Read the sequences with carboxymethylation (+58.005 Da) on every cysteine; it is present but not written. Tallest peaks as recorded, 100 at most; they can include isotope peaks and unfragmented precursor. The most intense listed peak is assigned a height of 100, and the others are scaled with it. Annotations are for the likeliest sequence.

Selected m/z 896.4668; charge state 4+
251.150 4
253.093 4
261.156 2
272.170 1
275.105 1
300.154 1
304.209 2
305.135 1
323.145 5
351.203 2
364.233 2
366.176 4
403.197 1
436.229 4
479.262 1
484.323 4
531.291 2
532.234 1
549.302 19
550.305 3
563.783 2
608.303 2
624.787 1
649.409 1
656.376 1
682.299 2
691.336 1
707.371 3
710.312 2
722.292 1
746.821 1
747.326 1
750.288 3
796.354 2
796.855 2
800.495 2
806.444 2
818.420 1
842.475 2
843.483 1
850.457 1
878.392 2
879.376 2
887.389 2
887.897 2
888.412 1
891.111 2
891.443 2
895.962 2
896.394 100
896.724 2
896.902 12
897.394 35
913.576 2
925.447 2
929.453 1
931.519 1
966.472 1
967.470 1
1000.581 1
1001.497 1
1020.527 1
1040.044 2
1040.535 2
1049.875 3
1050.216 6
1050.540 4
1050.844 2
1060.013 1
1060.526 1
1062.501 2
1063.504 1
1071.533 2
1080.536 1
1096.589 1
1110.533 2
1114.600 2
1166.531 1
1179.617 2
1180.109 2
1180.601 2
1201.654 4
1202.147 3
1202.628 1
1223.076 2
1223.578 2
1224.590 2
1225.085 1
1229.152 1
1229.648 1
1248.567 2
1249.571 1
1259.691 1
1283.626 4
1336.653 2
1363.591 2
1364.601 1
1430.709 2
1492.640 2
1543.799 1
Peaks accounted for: 1000.581 -> y8; 850.457 -> y14 2+; 1179.617 -> y20 2+; 1229.152 -> y21 2+; 1049.875 -> y27 3+; 323.145 -> b3; 436.229 -> b4; 563.783 -> b10 2+; 1071.533 -> b19 2+; 305.135 -> b3-H2O; 1062.501 -> b19-H2O 2+; 1283.626 -> b23-NH3 2+; 1050.216 -> y27 3+ iso1; 1180.109 -> y20 2+ iso1; 1180.601 -> y20 2+ iso2; 1229.648 -> y21 2+ iso1
Possible identities:
1. NAHIPVVEEHVMGEVLEEEKEAIKQEIVQQK, 0.90
Formula: C156H256N42O52S; Theoretical neutral mass: 3581.8399 Da; Explained intensity: 11%; Bonds covered: 7 of 30; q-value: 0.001; Source protein: Microtubule-associated protein (MAP2, A0A2R8P7U8); Location: 555-585; Neutral mass: 3581.838 Da; Order not fixed by the main ion series: N1-H3, P5-H10, M12-E17, K20-I23, K24-K31
Another precursor seems to contribute: DHIIEVVGSSM[+15.9949]PLIGDHQDEDKQLIVELVVNK, charge 4, m/z 897.22; its peaks: 253.093 -> b2; 261.156 -> y2; 366.176 -> b3; 479.262 -> b4; 608.303 -> b5; 707.371 -> b6

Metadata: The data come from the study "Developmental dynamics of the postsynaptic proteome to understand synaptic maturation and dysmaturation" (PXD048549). Organisms in this study: Callithrix jacchus and Mus musculus. Protease: trypsin. Spectra from Q Exactive HF-X, fragmentation method HCD.